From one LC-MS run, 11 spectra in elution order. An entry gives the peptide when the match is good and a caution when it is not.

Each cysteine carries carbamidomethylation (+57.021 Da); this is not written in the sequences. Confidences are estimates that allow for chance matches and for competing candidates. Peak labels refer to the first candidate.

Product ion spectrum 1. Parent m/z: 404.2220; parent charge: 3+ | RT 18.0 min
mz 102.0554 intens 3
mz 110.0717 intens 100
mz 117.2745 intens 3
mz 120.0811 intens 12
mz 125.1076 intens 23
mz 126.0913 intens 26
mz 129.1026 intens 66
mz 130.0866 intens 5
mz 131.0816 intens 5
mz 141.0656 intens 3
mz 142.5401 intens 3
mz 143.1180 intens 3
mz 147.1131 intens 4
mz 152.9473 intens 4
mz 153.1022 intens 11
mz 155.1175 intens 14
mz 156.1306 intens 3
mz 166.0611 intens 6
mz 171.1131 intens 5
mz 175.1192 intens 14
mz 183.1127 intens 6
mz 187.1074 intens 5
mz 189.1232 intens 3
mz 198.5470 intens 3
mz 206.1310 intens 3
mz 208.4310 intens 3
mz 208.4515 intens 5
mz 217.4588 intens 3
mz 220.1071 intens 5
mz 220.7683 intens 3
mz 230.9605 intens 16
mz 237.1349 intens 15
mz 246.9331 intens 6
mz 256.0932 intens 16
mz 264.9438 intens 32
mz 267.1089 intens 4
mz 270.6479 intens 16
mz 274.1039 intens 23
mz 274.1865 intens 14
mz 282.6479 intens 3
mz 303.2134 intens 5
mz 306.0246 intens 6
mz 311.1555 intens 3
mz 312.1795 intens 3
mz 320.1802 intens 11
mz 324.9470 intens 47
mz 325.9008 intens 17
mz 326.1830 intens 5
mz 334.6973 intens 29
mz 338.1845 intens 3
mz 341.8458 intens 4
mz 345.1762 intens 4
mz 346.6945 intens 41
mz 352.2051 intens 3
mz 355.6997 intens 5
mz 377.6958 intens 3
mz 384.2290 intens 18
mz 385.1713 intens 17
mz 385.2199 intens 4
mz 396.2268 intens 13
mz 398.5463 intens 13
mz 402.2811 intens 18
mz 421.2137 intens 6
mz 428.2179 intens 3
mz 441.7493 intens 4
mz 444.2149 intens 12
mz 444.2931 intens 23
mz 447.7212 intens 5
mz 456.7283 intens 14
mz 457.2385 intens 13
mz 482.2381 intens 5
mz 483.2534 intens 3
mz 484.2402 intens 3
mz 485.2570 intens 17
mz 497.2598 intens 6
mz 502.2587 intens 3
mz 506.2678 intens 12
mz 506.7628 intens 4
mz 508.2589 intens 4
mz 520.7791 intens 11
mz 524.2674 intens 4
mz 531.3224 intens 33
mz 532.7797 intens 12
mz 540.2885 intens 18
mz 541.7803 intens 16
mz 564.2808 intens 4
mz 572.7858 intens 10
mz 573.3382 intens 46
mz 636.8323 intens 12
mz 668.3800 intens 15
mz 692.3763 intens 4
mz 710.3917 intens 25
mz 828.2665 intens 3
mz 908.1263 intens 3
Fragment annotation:
102.0554 imm E
110.0717 imm H
129.1026 y1-H2O
130.0866 y1-NH3
143.1180 a1
147.1131 y1
171.1131 b1
256.0932 int(ASD-H2O)
274.1039 int(ASD)
303.2134 y2
326.1830 y5-NH3++
334.6973 y5++
384.2290 y6++
385.2199 int(EVR)
398.5463 precursor-NH3+++
402.2811 y3
441.7493 y7++
444.2149 b4
485.2570 y8++
520.7791 y9++
524.2674 b9-NH3++
531.3224 y4
532.7797 b9++
668.3800 y5
Candidate: (ac)-KASDVHEVRK (confidence 50%); K(ac)ASDVHEVRK (confidence 20%); none of these (confidence 30%)
Precursor neutral mass: 1209.644 Da

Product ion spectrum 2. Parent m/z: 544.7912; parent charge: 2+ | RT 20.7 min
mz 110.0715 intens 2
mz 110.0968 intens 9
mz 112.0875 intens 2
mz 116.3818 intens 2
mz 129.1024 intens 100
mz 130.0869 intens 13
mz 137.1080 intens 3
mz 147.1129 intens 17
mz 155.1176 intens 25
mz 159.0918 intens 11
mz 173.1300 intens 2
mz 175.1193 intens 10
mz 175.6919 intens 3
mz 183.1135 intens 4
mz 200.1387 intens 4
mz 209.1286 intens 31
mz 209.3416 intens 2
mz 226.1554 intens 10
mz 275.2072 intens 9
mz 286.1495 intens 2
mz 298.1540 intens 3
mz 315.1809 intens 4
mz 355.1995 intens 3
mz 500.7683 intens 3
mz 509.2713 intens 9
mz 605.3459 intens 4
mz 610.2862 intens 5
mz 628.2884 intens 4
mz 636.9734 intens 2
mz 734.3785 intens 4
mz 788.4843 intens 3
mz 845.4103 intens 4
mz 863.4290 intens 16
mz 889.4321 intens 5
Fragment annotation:
129.1024 y1-H2O
130.0869 y1-NH3
147.1129 y1
159.0918 imm W
209.1286 b2-NH3
226.1554 b2
275.2072 y2
355.1995 b3
605.3459 y5
610.2862 b6-H2O
628.2884 b6
734.3785 y6
845.4103 y7-H2O
863.4290 y7
Candidate: (+26)-AKEEGSWKK (confidence 65%); none of these (confidence 35%)
Precursor neutral mass: 1087.568 Da

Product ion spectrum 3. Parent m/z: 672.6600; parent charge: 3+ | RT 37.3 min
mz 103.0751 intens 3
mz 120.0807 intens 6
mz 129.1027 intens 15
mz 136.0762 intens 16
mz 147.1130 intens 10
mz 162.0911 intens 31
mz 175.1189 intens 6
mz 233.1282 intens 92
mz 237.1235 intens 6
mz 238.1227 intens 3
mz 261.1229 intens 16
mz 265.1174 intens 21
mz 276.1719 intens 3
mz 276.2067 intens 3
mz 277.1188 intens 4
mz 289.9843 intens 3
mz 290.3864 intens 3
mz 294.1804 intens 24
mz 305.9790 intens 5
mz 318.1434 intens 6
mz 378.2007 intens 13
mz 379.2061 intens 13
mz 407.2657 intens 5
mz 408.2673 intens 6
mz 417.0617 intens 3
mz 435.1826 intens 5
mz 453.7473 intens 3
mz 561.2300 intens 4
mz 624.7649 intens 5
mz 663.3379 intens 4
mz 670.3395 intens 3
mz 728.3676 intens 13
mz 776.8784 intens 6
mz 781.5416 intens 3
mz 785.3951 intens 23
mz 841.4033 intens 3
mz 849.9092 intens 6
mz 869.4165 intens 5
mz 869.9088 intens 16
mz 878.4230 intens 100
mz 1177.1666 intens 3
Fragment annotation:
120.0807 imm F
136.0762 imm Y
175.1189 y1
233.1282 a2
261.1229 b2
318.1434 b3
453.7473 y7++
561.2300 b5
728.3676 y12++
776.8784 y13-NH3++
785.3951 y13++
841.4033 y14-NH3++
849.9092 y14++
869.4165 y15-H2O++
869.9088 y15-NH3++
878.4230 y15++
Candidate: (+26)-AYGENIGYSEKDRFQGR (confidence 35%); none of these (confidence 65%)
Precursor neutral mass: 2014.958 Da

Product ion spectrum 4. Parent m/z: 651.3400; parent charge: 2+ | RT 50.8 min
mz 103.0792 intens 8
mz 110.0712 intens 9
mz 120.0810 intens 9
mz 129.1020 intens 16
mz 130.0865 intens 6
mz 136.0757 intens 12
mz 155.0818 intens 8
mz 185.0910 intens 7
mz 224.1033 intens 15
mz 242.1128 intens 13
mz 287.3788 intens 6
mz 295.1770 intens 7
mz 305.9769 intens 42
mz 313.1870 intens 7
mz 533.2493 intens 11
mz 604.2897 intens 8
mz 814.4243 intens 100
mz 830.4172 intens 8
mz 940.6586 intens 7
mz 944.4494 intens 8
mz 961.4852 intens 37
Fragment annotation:
120.0810 imm F
155.0818 b2
185.0910 int(PS)
224.1033 b3-H2O
242.1128 b3
533.2493 y4
604.2897 y5
814.4243 y7
961.4852 y8
Candidate: GPSVFPLAPCSR(me) (confidence 85%); none of these (confidence 15%)
Calculated mass: 1300.6598 Da
Share of listed intensity explained: 61%
Precursor neutral mass: 1300.665 Da

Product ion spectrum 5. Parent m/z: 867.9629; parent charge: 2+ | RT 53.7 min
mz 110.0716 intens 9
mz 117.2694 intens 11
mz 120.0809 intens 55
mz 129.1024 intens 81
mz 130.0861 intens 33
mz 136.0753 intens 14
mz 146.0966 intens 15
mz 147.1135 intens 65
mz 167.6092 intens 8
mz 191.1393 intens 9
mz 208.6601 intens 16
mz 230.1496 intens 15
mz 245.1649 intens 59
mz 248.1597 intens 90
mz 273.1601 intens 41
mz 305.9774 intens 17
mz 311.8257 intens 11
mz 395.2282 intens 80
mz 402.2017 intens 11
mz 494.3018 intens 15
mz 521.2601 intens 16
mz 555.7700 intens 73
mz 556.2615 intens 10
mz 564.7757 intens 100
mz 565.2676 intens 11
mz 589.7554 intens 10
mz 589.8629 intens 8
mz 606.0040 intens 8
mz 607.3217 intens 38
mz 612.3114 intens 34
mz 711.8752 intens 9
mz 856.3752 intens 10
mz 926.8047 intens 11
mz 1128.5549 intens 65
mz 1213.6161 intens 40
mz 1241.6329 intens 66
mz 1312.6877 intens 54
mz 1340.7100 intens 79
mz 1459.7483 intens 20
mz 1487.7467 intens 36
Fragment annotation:
120.0809 imm F
129.1024 y1-H2O
130.0861 y1-NH3
147.1135 y1
230.1496 y2-H2O
245.1649 a2
248.1597 y2
273.1601 b2
395.2282 y3
402.2017 b3
494.3018 y4
521.2601 b9++
555.7700 b10-H2O++
556.2615 b10-NH3++
564.7757 b10++
612.3114 b11-H2O++
1128.5549 b10
1241.6329 b11
1340.7100 b12
1487.7467 b13
Candidate: (+26)-VFEGNRPTNSIVFTK (confidence 75%); none of these (confidence 25%)
Precursor neutral mass: 1733.911 Da

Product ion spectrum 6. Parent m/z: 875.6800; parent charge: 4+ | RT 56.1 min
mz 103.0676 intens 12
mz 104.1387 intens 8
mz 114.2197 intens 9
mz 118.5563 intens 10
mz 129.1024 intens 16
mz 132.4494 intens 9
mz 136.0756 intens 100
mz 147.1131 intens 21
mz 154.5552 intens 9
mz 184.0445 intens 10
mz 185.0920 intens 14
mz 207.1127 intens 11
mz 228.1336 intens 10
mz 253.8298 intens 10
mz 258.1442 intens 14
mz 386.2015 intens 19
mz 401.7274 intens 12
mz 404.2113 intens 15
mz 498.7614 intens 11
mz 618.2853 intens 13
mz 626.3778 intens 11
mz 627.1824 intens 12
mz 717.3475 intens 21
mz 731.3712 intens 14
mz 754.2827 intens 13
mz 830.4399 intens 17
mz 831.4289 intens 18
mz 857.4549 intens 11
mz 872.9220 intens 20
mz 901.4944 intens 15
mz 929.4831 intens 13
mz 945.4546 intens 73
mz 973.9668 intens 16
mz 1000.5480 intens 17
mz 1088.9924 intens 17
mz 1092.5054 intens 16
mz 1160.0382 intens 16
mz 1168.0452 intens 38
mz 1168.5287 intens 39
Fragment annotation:
129.1024 y1-H2O
136.0756 imm Y
147.1131 y1
185.0920 int(SP)
228.1336 b2
258.1442 y2-NH3
386.2015 y3-H2O
404.2113 y3
618.2853 b5
731.3712 b6
830.4399 b7
872.9220 y15++
945.4546 y8
973.9668 y17++
1000.5480 b9
1088.9924 y19++
1092.5054 y9
1168.0452 y21++
Candidate: INM(ox)KDLVVAYGTTEN(deam)SPVTFAHFPEDTVEQK isolated at M+2 (confidence 80%); INM(ox)KDLVVAYGTTENSPVTFAHFPEDTVEQK isolated at M+3 (confidence 10%)
Precursor neutral mass: 3498.691 Da (M+2 peak)

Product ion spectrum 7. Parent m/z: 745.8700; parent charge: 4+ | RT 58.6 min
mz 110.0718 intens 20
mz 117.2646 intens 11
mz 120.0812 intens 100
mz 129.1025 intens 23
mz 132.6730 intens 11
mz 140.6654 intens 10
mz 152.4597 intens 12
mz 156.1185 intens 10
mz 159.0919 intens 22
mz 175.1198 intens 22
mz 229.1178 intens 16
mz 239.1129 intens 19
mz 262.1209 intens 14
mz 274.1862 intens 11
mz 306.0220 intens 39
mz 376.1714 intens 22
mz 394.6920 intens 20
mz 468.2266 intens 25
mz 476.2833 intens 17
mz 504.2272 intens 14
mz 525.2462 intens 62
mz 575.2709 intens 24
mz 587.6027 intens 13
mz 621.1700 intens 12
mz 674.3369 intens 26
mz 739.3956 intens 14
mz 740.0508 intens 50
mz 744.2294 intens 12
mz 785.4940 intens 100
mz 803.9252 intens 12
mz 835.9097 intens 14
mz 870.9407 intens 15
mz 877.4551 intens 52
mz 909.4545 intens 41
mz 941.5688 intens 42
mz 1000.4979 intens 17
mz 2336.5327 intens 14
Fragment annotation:
110.0718 imm H
120.0812 imm F
175.1198 y1
239.1129 b2
376.1714 b3
394.6920 b7++
468.2266 b8++
476.2833 y4
504.2272 b4
525.2462 b9++
575.2709 b5
674.3369 b6
785.4940 y7
803.9252 y15-CH4SO++
835.9097 y15++
877.4551 y16-CH4SO++
909.4545 y16++
941.5688 y9
Candidate: THHQAVNFNIFEGM(ox)VCHGVPLVTISR isolated at M+1 (confidence 95%)
Calculated mass: 2978.4644 Da
Share of listed intensity explained: 66%
Precursor neutral mass: 2979.451 Da (M+1 peak)

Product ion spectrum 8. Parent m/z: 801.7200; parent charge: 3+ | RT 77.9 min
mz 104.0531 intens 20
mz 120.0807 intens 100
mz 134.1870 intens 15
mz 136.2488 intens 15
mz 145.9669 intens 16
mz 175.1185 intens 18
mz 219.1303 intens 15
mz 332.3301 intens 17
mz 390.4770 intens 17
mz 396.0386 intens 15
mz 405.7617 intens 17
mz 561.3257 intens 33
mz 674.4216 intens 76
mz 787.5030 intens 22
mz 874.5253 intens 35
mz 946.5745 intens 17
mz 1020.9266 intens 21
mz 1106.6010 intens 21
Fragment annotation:
104.0531 imm M
120.0807 imm F
175.1185 y1
561.3257 y5
674.4216 y6
787.5030 y7
874.5253 y8
Candidate: LGSHTMDFFEMCASLITTLAR isolated at M+2 (confidence 90%)
Calculated mass: 2400.1276 Da
Share of listed intensity explained: 62%
Precursor neutral mass: 2402.138 Da (M+2 peak)

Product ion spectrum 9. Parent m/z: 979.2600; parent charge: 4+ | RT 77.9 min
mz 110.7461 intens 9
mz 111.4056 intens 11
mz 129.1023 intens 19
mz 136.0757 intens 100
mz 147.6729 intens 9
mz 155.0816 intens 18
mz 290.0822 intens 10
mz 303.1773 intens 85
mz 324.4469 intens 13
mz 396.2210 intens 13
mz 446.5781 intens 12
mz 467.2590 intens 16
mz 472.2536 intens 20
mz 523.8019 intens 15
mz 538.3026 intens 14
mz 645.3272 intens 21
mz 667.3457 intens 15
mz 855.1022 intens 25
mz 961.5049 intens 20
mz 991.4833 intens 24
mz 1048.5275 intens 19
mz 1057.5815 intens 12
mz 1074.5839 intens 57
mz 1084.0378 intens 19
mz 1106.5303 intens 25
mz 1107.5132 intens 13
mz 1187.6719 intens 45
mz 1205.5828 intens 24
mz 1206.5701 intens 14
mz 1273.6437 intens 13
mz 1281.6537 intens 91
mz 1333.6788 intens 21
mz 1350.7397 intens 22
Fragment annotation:
136.0757 imm Y
155.0816 int(PG)
303.1773 y2
396.2210 int(PGLQ)
467.2590 int(PGLQA)
472.2536 b9-H2O++
645.3272 y6
667.3457 y12++
961.5049 b9
991.4833 y9
1048.5275 y18++
1057.5815 b10-NH3
1074.5839 b10
1084.0378 y19++
1106.5303 y10
1187.6719 b11
1205.5828 y11
1281.6537 y23++
1333.6788 y12
1350.7397 b12
Candidate: QVEHPLLSGLLYPGLQALDEEYLKVDAQFGGIDQR isolated at M+2 (confidence 90%)
Calculated mass: 3911.0105 Da
Share of listed intensity explained: 79%
Precursor neutral mass: 3913.011 Da (M+2 peak)

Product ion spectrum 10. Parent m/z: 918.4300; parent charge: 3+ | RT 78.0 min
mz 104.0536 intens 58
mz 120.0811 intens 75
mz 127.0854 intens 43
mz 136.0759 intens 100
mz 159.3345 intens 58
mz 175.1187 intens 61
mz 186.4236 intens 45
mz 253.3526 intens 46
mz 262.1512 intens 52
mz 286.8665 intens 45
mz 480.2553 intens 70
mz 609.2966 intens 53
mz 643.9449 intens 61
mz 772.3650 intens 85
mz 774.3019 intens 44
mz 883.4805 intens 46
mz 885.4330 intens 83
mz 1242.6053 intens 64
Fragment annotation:
104.0536 imm M
120.0811 imm F
136.0759 imm Y
175.1187 y1
262.1512 y2
480.2553 y4
609.2966 y5
772.3650 y6
885.4330 y7
1242.6053 y10
Candidate: M(ox)FMAYKDLYMVTDLELYEAFSR isolated at M+1 (confidence 35%); MFMAYKDLYM(ox)VTDLELYEAFSR isolated at M+1 (confidence 30%); MFM(ox)AYKDLYMVTDLELYEAFSR isolated at M+1 (confidence 25%)
Precursor neutral mass: 2752.268 Da (M+1 peak)

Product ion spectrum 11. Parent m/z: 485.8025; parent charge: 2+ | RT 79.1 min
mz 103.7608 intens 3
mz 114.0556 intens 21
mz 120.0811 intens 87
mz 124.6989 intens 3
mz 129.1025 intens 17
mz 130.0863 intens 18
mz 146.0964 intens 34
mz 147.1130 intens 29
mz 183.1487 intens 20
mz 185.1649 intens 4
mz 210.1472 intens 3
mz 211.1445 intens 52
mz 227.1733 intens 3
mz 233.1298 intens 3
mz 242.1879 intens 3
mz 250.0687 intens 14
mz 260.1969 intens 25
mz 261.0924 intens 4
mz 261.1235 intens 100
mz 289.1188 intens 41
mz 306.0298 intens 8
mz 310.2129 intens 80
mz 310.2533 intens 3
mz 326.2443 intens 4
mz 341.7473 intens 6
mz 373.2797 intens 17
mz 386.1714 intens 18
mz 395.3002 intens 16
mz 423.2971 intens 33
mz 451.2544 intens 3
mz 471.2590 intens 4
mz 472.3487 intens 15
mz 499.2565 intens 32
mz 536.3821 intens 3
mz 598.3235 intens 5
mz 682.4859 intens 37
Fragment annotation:
120.0811 imm F
129.1025 y1-H2O
130.0863 y1-NH3
146.0964 a1
147.1130 y1
183.1487 int(PL-CO)
211.1445 int(PL)
227.1733 int(IL)
242.1879 y2-H2O
260.1969 y2
261.1235 a2
289.1188 b2
310.2129 int(PLV)
326.2443 int(LVI)
341.7473 y6++
373.2797 y3
386.1714 b3
423.2971 int(PLVI)
471.2590 a4
472.3487 y4
499.2565 b4
536.3821 int(PLVIL)
598.3235 b5
682.4859 y6
Candidate: (+26)-FDPLVILK (confidence 90%)
Calculated mass: 969.5899 Da
Share of listed intensity explained: 89%
Precursor neutral mass: 969.590 Da

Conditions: Species sampled: Homo sapiens. Sample details: run type: fraction series; material: kidney cortex biopsy, pooled; fraction: gel slice 12. Peptides were generated by digestion with trypsin. Acquired on Q Exactive HF.